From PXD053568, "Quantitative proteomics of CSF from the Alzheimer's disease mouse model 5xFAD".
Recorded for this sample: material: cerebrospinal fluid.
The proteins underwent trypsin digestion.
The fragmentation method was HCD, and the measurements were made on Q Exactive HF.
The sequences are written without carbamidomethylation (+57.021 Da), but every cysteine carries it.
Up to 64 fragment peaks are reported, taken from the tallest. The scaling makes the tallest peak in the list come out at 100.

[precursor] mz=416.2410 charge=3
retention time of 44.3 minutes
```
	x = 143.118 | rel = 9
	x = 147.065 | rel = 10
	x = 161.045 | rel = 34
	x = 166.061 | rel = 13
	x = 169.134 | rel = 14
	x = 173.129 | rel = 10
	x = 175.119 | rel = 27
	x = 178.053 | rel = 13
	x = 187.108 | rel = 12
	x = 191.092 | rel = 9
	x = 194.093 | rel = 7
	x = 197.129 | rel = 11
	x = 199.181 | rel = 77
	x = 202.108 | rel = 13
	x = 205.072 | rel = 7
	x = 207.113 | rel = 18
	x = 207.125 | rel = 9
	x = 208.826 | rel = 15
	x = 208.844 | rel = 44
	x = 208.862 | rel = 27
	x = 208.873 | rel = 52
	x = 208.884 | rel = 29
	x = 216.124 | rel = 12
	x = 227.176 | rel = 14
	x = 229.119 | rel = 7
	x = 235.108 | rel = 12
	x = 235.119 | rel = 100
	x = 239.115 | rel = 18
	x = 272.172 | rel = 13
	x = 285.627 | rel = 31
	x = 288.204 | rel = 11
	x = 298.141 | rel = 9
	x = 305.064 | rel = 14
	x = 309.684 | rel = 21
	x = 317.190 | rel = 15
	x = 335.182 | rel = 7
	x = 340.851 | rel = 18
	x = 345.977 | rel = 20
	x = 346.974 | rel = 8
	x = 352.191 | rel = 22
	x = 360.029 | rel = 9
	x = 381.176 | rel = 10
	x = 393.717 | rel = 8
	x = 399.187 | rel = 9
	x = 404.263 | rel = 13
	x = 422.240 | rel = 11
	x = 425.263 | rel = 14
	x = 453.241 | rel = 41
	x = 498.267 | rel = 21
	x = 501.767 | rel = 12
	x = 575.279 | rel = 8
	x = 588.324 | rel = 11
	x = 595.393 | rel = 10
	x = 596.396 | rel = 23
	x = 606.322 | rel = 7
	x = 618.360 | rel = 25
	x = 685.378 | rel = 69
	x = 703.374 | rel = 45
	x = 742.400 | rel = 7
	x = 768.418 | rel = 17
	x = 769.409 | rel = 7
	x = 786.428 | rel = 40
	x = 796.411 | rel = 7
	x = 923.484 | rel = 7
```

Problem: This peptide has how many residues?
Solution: Peptide length = 10 residues.

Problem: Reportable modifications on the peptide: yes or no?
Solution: Modifications to report: none.

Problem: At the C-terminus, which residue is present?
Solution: R, arginine.

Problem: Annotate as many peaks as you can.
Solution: 175.12 [y1]; 288.20 [y2]; 425.26 [y3]; 588.32 [y4]; 685.38 [y5]; 786.43 [y6]; 393.72 [y6^2+]; 923.48 [y7]; 340.85 [y8^3+]; 227.18 [b2]; 768.42 [y6-18]; 453.24 [y7-18^2+]; 501.77 [y8-18^2+]; 199.18 [a2]

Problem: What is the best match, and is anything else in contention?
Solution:
#1 LLPHTPYHIR	confident